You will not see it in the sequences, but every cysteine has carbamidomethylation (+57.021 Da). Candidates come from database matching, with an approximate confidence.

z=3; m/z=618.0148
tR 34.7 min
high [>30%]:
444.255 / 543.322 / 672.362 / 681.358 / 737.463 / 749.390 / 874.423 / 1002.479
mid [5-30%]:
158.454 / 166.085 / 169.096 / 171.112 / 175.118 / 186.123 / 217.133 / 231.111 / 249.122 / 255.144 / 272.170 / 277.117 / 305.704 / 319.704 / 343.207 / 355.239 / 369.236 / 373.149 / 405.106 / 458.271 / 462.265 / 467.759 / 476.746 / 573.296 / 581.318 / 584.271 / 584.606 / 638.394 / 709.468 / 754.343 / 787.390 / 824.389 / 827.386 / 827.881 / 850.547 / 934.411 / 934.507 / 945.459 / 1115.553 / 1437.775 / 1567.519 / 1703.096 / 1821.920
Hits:
- AVRTPLVIGASDEVTAPR | very strong
Modified residues: none | Elemental formula: C80H138N24O26 | Calculated mass: 1851.0214 Da | Matched intensity: 51% | Bond coverage: 13 of 17 | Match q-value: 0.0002
Identified fragments:
m/z 737.463: b7
m/z 1002.479: y10
m/z 874.423: y8
m/z 444.255: y4
m/z 672.362: y6
m/z 543.322: y5
m/z 638.394: b6
m/z 787.390: y7
m/z 850.547: b8
m/z 343.207: y3
m/z 171.112: b2
m/z 709.468: a7
m/z 272.170: y2
m/z 945.459: y9
m/z 255.144: y2-NH3
m/z 369.236: b7²⁺
m/z 1115.553: y11
m/z 319.704: b6²⁺
m/z 175.118: y1
m/z 169.096: internal AP

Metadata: The specimen is from Mycolicibacterium smegmatis. Sample conditions: material: cells; genotype: CarD-FLAG; treatment: anhydrotetracycline induction; dose: 1 ng/mL anhydrotetracycline; time: stationary phase (24 h); medium: Middlebrook 7H9 with 0.2% glycerol and 0.05% Tween 80; extract: anti-FLAG immunoprecipitation eluate. Proteolytic enzyme: trypsin. Spectra were acquired by HCD fragmentation; the instrument was Orbitrap Fusion Lumos.